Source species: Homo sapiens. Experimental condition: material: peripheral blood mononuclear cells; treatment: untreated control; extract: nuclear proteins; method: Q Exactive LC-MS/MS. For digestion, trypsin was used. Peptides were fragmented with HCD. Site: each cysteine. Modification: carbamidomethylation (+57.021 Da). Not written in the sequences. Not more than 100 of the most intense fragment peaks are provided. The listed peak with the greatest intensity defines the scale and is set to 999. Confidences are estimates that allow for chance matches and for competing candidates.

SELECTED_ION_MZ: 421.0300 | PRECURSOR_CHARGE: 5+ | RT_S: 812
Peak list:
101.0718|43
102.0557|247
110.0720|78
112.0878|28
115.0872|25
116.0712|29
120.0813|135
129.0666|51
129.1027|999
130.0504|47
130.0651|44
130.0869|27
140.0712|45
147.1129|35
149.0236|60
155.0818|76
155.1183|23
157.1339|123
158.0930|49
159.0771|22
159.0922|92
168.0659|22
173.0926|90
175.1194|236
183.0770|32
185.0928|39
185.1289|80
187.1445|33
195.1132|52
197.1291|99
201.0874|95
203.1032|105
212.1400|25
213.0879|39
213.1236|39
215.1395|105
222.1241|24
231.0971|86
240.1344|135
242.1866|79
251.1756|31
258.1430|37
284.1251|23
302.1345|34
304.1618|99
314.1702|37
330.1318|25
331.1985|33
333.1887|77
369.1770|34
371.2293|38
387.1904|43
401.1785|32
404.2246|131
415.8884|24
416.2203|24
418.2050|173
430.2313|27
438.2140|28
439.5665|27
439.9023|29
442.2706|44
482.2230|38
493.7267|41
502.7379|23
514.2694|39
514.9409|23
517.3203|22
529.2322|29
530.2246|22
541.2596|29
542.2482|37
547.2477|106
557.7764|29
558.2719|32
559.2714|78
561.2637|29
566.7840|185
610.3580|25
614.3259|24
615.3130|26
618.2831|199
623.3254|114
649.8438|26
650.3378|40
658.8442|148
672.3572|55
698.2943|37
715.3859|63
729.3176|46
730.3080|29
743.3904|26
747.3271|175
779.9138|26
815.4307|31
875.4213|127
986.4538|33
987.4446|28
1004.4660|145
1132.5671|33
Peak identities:
* 102.0557 = E immonium
* 112.0878 = R-NH3 immonium
* 158.0930 = y1-NH3
* 175.1194 = y1
* 242.1866 = b2
* 284.1251 = int(TEA-H2O)
* 302.1345 = int(TEA)
* 304.1618 = y2
* 314.1702 = int(AEI)
* 330.1318 = int(EAE)
* 369.1770 = int(EKE-H2O)
* 371.2293 = int(LKE)
* 387.1904 = int(EKE)
* 401.1785 = y3-NH3
* 415.8884 = y10 3+
* 416.2203 = y10 3+ 13C
* 418.2050 = y3
* 430.2313 = int(KTEA)
* 438.2140 = y7 2+
* 439.5665 = y11 3+
* 439.9023 = y11 3+ 13C
* 493.7267 = y8-H2O 2+
* 502.7379 = y8 2+
* 529.2322 = y4-H2O
* 530.2246 = y4-NH3
* 547.2477 = y4
* 557.7764 = y9-H2O 2+
* 558.2719 = y9-NH3 2+
* 566.7840 = y9 2+
* 614.3259 = y10-H2O 2+
* 618.2831 = y5
* 623.3254 = y10 2+
* 649.8438 = y11-H2O 2+
* 650.3378 = y11-NH3 2+
* 658.8442 = y11 2+
* 672.3572 = b6
* 715.3859 = y12 2+
* 729.3176 = y6-H2O
* 730.3080 = y6-NH3
* 747.3271 = y6
* 779.9138 = y13 2+
* 815.4307 = y14 2+
* 875.4213 = y7
* 986.4538 = y8-H2O
* 987.4446 = y8-NH3
* 1004.4660 = y8
* 1132.5671 = y9
Match: LKTEAEIALKEKEAENER
Estimated confidence: 0.99
Precursor error: +3.5 ppm
Matched intensity: 45%
Observed mass: 2100.114 Da